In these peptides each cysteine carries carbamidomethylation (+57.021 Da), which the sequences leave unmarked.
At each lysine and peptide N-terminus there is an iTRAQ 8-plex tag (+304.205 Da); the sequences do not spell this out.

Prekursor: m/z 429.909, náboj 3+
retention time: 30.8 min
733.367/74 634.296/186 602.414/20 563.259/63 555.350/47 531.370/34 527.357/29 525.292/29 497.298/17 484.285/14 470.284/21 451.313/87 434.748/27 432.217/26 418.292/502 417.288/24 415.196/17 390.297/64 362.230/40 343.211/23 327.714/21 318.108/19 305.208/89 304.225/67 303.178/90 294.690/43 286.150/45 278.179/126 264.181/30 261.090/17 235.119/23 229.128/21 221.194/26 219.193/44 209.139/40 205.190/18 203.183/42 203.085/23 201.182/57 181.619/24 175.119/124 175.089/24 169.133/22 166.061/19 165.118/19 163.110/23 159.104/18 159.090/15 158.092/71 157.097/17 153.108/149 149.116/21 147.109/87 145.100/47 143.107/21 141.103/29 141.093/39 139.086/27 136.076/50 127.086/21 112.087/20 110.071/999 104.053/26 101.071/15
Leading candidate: LHVAMEGAR [0.99]
Modified residues: only the fixed ones; Formula: C48[13C]7H94N17[15N]O15S; Intensity explained: 64%; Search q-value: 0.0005; Observed mass: 1286.705 Da; Residues the ladder does not order: G7-A8
Fragment ions: y1 (175.119); y3 (303.178); y4 (432.217); y5 (563.259); y6 (634.296); y7 (733.367); b1 (418.292); b2 (555.350); b2++ (278.179); b3++ (327.714); y1-NH3 (158.092); y2-NH3 (229.128); y3-NH3 (286.150); y4-NH3 (415.196); a1 (390.297); a2 (527.357); int(AM-CO) (175.089); int(AM) (203.085); int(ME) (261.090); int(MEG) (318.108); imm. M (104.053); imm. H (110.071); imm. R-NH3 (112.087)

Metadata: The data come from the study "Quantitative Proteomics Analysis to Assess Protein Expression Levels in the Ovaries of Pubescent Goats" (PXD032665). This sample is of Capra hircus origin. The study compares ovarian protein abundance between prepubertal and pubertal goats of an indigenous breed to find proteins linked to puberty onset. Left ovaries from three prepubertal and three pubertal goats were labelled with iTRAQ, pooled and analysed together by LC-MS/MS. Sample details: strain: Anhui white goat; material: ovary; itraq mix: prepubertal and pubertal ovaries. Protease for the digest: trypsin. What were the spectra measured on? Q Exactive HF.